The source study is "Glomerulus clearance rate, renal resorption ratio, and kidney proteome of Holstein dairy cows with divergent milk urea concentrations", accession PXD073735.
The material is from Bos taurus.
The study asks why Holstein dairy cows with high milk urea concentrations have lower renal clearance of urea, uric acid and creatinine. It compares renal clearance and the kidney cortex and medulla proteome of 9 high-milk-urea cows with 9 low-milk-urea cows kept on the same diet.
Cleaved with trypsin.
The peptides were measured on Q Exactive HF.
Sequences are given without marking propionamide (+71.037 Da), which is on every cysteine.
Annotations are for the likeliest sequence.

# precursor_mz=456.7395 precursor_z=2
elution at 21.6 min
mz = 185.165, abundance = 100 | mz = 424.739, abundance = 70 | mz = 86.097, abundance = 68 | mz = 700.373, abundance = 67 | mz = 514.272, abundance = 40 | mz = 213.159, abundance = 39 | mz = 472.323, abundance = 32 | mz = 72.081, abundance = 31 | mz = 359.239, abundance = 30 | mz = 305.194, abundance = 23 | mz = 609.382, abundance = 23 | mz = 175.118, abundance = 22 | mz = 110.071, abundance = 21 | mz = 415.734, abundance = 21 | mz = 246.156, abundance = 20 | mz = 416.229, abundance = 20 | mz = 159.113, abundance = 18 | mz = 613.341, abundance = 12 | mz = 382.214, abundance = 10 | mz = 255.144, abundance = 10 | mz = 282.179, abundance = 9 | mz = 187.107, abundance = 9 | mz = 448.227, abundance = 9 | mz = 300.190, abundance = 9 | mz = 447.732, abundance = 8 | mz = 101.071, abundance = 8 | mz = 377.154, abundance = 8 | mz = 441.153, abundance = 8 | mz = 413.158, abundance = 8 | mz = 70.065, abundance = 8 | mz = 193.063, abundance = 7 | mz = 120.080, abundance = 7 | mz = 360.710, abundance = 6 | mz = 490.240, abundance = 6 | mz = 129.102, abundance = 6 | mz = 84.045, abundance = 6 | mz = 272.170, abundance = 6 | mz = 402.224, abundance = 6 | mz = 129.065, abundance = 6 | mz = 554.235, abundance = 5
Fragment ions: y1 = 175.118 | y2 = 246.156 | y3 = 359.239 | y4 = 472.323 | y5 = 609.382 | y5 2+ = 305.194 | b3 = 441.153 | b4 = 554.235 | y6-NH3 2+ = 360.710 | b3-CH4SO = 377.154 | b4-CH4SO = 490.240 | a3 = 413.158 | precursor-CH4SO 2+ = 424.739 | precursor-H2O 2+ = 447.732 | precursor-NH3 2+ = 448.227 | immonium Q-NH3 = 84.045 | immonium L/I = 86.097 | immonium Q = 101.071 | immonium H = 110.071
Matches:
* (fo)-M(ox)QHLIAR (confidence 70%)
Precursor neutral mass: 911.464 Da